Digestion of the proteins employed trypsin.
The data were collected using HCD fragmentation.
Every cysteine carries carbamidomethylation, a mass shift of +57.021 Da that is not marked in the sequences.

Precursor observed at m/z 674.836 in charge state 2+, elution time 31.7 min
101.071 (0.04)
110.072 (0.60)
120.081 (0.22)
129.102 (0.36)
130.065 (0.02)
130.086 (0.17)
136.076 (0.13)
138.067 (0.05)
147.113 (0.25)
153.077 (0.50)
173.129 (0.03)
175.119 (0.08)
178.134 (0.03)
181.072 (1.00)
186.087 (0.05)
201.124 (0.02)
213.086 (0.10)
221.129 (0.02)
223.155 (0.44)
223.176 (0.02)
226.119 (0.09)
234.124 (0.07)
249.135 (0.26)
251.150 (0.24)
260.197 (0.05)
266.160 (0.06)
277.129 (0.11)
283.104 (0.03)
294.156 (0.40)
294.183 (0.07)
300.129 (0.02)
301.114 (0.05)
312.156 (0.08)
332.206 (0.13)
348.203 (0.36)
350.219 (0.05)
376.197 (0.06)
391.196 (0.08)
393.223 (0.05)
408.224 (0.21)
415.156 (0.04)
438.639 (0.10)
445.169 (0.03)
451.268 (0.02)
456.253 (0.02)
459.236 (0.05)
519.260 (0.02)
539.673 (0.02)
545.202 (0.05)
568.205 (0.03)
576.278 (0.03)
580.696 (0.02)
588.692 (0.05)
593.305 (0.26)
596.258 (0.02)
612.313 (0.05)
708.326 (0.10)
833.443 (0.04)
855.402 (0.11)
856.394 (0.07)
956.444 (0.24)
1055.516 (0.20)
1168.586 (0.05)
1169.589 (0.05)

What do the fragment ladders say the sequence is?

The precursor sits at m/z 674.836 with charge 2+, so the neutral mass is 1347.657 Da.

Here is the y series, read from the C-terminus and starting from water plus a proton (19.018):
y1 147.113: +128.095 = K
y2 294.183: +147.070 = F
y3 408.224: +114.041 = N
y5 593.305: +185.081 = perhaps A + N, or G + Q (order unknown)
y6 708.326: +115.021 = D
y7 855.402: +147.076 = F
y8 956.444: +101.042 = T
y9 1055.516: +99.072 = V
y10 1168.586: +113.070 = L/I
Delta (MH+ - last y): 180.08 = H with the terminal +43.01

The b series goes from the N-terminus, and its starting value is a proton (1.007):
b1 181.072: +180.065 = H with the terminal +43.01
b2 294.156: +113.084 = L/I
b3 393.223: +99.067 = V

Putting the steps together: (+43.01)-HLVTFD[gap 185.081]NFK. This is not a full sequence. Read L as L or I.

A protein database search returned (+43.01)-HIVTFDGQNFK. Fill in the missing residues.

GQ weighs 185.080, for the gap of 185.081.
The whole peptide comes to 1347.657 Da, against 1347.657 measured.

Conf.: almost certain
Interpreted peaks: b1 at 181.072, imm(H) at 110.072, a1 at 153.077, b2 at 294.156, y1-H2O at 129.102, y5 at 593.305, y1 at 147.113, y8 at 956.444, imm(F) at 120.081, y3 at 408.224, y9 at 1055.516, y1-NH3 at 130.086, y7 at 855.402, y6 at 708.326, y3-NH3 at 391.196, y2 at 294.183, a2 at 266.160, GQ internal at 186.087, y10 M+1 at 1169.589, y10 at 1168.586, b3 at 393.223, DGQ internal at 301.114, imm(Q) at 101.071, DGQN internal at 415.156, y5-NH3 at 576.278, VT-CO internal at 173.129, VT internal at 201.124, y4-NH3 at 519.260, GQN internal at 300.129